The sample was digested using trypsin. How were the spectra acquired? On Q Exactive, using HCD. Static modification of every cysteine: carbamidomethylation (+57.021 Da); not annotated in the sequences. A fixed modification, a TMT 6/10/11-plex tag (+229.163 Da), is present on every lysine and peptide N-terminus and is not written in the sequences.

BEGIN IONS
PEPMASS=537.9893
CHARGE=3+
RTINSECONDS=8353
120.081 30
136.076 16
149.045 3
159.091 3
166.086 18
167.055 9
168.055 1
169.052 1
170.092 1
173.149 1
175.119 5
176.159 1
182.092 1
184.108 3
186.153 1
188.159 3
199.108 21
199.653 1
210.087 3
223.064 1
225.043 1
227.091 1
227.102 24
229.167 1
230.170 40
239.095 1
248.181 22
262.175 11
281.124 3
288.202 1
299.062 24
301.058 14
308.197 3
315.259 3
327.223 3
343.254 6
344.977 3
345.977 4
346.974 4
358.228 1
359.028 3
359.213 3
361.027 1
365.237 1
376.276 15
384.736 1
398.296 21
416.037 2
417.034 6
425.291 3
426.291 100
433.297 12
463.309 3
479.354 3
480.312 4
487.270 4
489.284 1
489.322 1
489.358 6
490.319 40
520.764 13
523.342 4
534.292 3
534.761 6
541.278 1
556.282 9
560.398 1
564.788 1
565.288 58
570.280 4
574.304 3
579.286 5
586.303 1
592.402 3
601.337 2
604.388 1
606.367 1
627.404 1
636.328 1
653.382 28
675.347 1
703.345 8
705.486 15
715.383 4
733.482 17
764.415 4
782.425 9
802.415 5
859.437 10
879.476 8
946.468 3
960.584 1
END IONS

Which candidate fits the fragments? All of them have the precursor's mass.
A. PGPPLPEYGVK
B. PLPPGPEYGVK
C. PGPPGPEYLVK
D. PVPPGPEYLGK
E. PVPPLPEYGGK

E (PVPPLPEYGGK). Matched b and y fragment ions: 2 for A, 2 for B, 2 for C, 5 for D and 10 for E.

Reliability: near certain, 99%
Identified fragments: imm(Y) at 136.076 | whole tag at 230.170 | internal-PPL at 308.197 | b1+ at 327.223 | y1+ at 376.276 | a2+ at 398.296 | b2+ at 426.291 | y2+ at 433.297 | y3+ at 490.319 | b3+ at 523.342 | internal-PPLPE at 534.292 | y4+ at 653.382 | a5+ at 705.486 | b5+ at 733.482 | y5-H2O+ at 764.415 | y5+ at 782.425 | y6+ at 879.476